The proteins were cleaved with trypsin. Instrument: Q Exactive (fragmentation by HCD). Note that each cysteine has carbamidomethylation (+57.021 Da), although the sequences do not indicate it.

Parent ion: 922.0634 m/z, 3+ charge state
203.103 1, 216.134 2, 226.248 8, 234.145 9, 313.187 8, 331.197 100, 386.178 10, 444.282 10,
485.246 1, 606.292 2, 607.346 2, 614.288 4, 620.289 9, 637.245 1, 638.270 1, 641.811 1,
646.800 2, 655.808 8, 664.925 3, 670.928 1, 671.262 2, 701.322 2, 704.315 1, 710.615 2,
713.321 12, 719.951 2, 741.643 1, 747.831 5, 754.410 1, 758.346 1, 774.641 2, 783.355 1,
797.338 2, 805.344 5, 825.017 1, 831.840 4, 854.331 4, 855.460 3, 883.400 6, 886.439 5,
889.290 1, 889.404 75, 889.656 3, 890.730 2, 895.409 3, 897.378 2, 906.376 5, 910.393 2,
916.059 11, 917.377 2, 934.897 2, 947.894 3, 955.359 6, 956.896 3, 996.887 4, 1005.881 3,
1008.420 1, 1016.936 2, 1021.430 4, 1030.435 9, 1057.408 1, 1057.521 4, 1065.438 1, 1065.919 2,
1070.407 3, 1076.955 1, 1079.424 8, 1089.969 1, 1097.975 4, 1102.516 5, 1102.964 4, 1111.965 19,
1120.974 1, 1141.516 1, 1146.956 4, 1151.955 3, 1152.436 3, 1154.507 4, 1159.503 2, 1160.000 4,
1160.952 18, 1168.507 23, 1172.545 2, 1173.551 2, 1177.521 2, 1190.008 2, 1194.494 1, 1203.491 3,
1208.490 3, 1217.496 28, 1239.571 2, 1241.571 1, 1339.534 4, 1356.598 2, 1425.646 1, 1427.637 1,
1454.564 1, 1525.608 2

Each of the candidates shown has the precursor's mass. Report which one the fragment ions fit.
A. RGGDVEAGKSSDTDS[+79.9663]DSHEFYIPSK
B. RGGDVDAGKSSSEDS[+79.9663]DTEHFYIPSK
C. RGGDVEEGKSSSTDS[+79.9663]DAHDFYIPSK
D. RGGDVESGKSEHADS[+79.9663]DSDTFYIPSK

Candidate D: RGGDVESGKSEHADS[+79.9663]DSDTFYIPSK. The counts of b and y ions that match are 13 for A, 12 for B, 15 for C and 31 for D.

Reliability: 0.99
What each peak is:
216.13,y2-18
234.15,y2
313.19,y3-18
331.20,y3
386.18,b4
444.28,y4
485.25,b5
607.35,y5
614.29,b6
620.29,b12^2+
646.80,b13-18^2+
655.81,b13^2+
701.32,b7
704.32,b14-18^2+
713.32,b14^2+
747.83,b15-98^2+
754.41,y6
758.35,b8
805.34,b16-98^2+
831.84,y14^2+
854.33,b16^2+
855.46,y7
886.44,b9
889.40,parent-98^3+
906.38,b18-98^2+
916.06,parent-18^3+
955.36,b18^2+
956.90,b19-98^2+
996.89,b19-18^2+
1005.88,b19^2+
1030.44,b20-98^2+
1057.52,y9
1070.41,b20-18^2+
1079.42,b20^2+
1102.52,b11
1111.97,b21-98^2+
1151.96,b21-18^2+
1152.44,b21-17^2+
1160.95,b21^2+
1168.51,b22-98^2+
1172.55,y10
1173.55,y10 13C
1190.01,y21^2+
1208.49,b22-18^2+
1217.50,b22^2+
1239.57,b12
1241.57,y11-98
1339.53,y11
1356.60,y12-98
1425.65,b14
1427.64,y13-98
1454.56,y12
1525.61,y13